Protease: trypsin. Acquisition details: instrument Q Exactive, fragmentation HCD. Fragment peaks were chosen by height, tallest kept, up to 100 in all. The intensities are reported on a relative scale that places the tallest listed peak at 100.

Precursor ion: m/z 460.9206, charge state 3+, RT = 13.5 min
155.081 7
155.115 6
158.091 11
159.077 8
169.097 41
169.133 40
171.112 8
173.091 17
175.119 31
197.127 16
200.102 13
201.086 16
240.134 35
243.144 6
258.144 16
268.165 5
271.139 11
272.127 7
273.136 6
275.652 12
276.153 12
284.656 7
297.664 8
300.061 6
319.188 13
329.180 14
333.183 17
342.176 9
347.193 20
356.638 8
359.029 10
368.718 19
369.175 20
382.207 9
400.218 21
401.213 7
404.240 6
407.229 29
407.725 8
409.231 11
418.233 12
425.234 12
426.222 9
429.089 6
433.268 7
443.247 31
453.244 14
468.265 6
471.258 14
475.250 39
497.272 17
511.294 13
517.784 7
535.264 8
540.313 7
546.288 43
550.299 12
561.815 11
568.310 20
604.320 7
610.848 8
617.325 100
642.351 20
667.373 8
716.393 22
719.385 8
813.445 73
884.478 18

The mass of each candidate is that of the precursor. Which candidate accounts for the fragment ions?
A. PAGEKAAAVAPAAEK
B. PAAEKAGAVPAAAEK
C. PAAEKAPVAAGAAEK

C.

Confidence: firm
Peak identities: b2 169.097 | internal-PV-CO 169.133 | internal-VA 171.112 | internal-AE-CO 173.091 | internal-PV 197.127 | internal-AAG 200.102 | internal-AE 201.086 | b3 240.134 | y2-H2O 258.144 | internal-APV 268.165 | internal-AAGA 271.139 | b6-H2O++ 275.652 | y2 276.153 | b6++ 284.656 | y3-H2O 329.180 | b7++ 333.183 | y3 347.193 | b4 369.175 | y4-H2O 400.218 | y9++ 407.229 | b9-H2O++ 409.231 | y4 418.233 | y5 475.250 | b5 497.272 | b12++ 517.784 | a6 540.313 | y6 546.288 | b6-H2O 550.299 | b6 568.310 | y7 617.325 | y14++ 642.351 | y8 716.393 | y9 813.445 | y10 884.478